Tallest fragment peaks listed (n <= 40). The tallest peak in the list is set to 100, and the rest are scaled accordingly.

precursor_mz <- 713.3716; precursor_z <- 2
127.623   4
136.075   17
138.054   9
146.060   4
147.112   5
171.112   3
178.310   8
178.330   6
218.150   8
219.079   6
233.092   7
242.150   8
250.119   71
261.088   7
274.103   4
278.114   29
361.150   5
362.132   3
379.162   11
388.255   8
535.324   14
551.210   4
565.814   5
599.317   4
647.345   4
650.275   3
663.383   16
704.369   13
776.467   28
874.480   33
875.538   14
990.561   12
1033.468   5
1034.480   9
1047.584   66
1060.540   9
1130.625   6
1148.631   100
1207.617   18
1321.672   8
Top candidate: NYTGDVLQFGLAK 0.99
Elemental formula: C65H100N16O20
Monoisotopic mass: 1424.7300 Da
Error: -0.9 ppm
Cleavages seen: 10 of 12
Labelled peaks: 147.11 y1; 218.15 y2; 388.26 y4; 535.32 y5; 663.38 y6; 776.47 y7; 875.54 y8; 990.56 y9; 1047.58 y10; 1148.63 y11; 278.11 b2; 379.16 b3; 551.21 b5; 650.28 b6; 1130.63 y11-H2O; 565.81 y11-H2O++; 647.35 y12-H2O++; 261.09 b2-NH3; 361.15 b3-H2O; 362.13 b3-NH3; 250.12 a2; 704.37 precursor-H2O++; 171.11 internal GL; 242.15 internal LQ; 274.10 internal TGD; 136.08 imm. Y

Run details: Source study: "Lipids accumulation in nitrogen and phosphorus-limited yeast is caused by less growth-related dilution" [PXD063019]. The study covers Yarrowia lipolytica and Rhodotorula toruloides. Enzyme: trypsin. Precursors were fragmented using HCD.